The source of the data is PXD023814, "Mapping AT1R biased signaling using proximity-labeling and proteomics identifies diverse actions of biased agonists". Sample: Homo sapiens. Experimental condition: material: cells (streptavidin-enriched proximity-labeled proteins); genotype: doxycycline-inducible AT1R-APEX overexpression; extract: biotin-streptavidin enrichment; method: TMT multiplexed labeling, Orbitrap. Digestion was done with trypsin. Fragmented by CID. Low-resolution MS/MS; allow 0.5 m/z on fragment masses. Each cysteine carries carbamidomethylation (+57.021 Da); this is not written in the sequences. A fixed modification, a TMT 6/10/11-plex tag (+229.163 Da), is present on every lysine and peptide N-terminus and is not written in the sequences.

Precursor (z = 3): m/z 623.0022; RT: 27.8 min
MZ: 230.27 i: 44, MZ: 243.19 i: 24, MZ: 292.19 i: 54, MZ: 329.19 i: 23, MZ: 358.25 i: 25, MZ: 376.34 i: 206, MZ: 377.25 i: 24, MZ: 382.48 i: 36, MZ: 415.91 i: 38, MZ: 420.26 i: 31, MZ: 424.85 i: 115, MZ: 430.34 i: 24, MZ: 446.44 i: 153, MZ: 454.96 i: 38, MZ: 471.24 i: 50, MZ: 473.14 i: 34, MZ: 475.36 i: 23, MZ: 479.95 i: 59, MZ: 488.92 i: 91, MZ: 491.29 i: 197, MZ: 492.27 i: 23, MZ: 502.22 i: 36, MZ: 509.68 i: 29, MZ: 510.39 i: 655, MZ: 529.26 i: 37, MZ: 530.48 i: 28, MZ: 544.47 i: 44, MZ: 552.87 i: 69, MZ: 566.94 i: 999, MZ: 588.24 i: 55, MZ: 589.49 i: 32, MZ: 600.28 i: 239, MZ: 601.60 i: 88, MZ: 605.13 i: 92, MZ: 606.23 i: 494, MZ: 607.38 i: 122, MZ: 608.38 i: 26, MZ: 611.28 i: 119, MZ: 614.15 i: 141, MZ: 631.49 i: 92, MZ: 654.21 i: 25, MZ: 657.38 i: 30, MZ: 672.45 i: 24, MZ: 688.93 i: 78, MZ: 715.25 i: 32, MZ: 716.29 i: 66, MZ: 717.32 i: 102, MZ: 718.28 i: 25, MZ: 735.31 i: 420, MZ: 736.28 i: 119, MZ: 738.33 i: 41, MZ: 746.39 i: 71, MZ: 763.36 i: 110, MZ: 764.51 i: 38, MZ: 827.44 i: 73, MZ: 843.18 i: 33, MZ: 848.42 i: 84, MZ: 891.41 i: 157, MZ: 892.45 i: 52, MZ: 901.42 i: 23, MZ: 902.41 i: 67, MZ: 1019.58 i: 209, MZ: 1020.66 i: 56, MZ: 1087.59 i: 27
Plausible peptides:
- QLEYQQLEDDK, 99%
PTMs: only the fixed ones; Share of listed intensity explained: 75%; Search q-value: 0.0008; Protein match: Band 4.1-like protein 3 (EPB41L3, Q9Y2J2); Residues: 76-86
Labelled peaks:
* 566.94 = b7++
* 510.39 = b6++
* 606.23 = y3
* 735.31 = y4
* 600.28 = b3
* 1019.58 = b6
* 376.34 = y1
* 491.29 = y2
* 891.41 = b5
* 446.44 = b5++
* 607.38 = y3 isotope
* 736.28 = y4 isotope
* 424.85 = y5++
* 763.36 = b4
* 717.32 = y4-H2O
* 631.49 = b8++
* 488.92 = y6++
* 848.42 = y5
* 688.93 = b9++
* 552.87 = y7++
* 1020.66 = b6 isotope
* 588.24 = y3-H2O
* 892.45 = b5 isotope
* 471.24 = b2
* 764.51 = b4 isotope
* 377.25 = y1 isotope
* 492.27 = y2 isotope